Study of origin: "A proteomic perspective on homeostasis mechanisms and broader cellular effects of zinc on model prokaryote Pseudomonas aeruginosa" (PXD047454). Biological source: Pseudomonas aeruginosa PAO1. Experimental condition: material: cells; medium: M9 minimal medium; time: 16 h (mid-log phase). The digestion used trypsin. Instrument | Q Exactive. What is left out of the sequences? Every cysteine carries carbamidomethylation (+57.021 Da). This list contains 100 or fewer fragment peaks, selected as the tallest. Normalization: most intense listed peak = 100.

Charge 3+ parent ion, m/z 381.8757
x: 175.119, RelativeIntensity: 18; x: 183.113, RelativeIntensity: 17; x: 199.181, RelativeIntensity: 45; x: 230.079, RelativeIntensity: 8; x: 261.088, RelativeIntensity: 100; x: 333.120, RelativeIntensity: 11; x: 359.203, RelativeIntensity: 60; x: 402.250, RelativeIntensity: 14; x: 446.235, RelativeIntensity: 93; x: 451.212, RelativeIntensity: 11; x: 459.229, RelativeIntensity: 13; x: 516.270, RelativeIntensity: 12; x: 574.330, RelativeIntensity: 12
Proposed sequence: LLDNNKSPSR, 99%
Formula: C47H82N16O17; Calculated mass: 1142.6044 Da; Error: +0.8 ppm; Bond coverage: 5 of 9; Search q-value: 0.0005; Protein: Isocitrate dehydrogenase [NADP] (idh, Q9I0L4); Position in protein: 640-649; Taxon: Pseudomonas aeruginosa; Precursor neutral mass: 1142.605 Da; Stretches of unproven order: D3-N5, P8-S9
Fragment assignments: y1 at 175.12, a2 at 199.18, internal DN at 230.08, y3 at 359.20, y4 at 446.24, y8++ at 459.23, y5 at 574.33